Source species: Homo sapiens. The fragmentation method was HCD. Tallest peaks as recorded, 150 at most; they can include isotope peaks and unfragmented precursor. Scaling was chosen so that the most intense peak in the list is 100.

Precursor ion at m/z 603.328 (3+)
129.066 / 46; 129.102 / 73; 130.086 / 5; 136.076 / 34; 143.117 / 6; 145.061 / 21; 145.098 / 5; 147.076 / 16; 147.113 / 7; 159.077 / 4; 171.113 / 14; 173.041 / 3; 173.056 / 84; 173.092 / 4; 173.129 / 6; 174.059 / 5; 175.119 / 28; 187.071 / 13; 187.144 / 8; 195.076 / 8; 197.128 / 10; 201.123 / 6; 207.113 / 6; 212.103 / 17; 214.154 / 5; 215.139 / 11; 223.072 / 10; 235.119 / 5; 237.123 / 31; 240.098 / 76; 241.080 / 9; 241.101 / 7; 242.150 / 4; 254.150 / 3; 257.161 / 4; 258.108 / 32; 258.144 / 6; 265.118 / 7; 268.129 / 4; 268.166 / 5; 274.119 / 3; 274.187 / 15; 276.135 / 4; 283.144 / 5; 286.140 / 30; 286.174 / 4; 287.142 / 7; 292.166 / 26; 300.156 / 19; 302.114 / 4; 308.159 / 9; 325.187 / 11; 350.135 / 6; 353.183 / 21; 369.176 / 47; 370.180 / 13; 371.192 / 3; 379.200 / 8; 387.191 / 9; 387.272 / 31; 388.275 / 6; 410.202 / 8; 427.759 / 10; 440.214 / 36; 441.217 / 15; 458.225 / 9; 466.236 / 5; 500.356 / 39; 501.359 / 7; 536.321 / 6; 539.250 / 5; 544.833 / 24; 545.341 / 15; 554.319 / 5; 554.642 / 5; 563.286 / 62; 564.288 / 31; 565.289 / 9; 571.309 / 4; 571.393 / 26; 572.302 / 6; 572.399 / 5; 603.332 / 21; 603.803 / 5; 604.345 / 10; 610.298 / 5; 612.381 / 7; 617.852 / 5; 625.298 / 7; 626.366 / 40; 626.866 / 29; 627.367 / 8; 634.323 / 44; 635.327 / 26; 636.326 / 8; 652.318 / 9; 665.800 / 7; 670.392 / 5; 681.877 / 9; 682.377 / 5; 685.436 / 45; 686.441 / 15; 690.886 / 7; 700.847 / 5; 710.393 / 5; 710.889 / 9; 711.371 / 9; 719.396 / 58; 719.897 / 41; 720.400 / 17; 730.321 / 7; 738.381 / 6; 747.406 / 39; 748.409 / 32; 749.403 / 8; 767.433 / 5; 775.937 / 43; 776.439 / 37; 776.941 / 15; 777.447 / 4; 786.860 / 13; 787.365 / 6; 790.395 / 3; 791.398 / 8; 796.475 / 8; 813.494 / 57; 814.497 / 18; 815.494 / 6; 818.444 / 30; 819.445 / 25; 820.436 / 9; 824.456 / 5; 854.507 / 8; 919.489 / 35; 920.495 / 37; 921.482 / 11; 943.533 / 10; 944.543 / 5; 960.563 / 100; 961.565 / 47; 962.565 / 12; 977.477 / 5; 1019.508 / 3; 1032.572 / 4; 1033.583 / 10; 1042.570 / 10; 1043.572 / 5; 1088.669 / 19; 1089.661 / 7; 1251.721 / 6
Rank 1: EQLGEYKFQNALLVR
Estimated probability: 99%
Other candidates: none
Modifications: none; Monoisotopic mass: 1806.9628 Da; Bonds covered: 13 of 14; Source protein: Albumin (ALB, P02768); Precursor neutral mass: 1806.962 Da
Interpreted peaks:
imm Y 136.076
LG-28 internal 143.117
GE-28 internal 159.077
LG internal 171.113
y1 175.119
GE internal 187.071
QL-28 internal 214.154
b2-18 240.098
b2-17 241.080
b2-18 M+1 241.101
QL internal 242.150
y2-17 257.161
b2 258.108
y2 274.187
FQ internal 276.135
YK internal 292.166
LGE internal 300.156
GEY internal 350.135
b3-18 353.183
b3 371.192
y3 387.272
y3 M+1 388.275
b4-18 410.202
y4 500.356
y4 M+1 501.359
y9-17(2+) 536.321
b5-18 539.250
y9(2+) 544.833
y5 571.393
y5 M+1 572.399
prec(3+) 603.332
y10-17(2+) 617.852
y10(2+) 626.366
y10(2+) M+1 626.866
y10(2+) M+2 627.367
y11-18(2+) 681.877
y11-18(2+) M+1 682.377
y6 685.436
y6 M+1 686.441
y11(2+) 690.886
y12-18(2+) 710.393
y12-17(2+) 710.889
y12(2+) 719.396
y12(2+) M+1 719.897
y12(2+) M+2 720.400
y13(2+) 775.937
y13(2+) M+1 776.439
y13(2+) M+2 776.941
y13(2+) M+3 777.447
y7-17 796.475
y7 813.494
y7 M+1 814.497
y7 M+2 815.494
y8-17 943.533
y8-17 M+1 944.543
y8 960.563
y8 M+1 961.565
y8 M+2 962.565
b8-18 977.477
y10 1251.721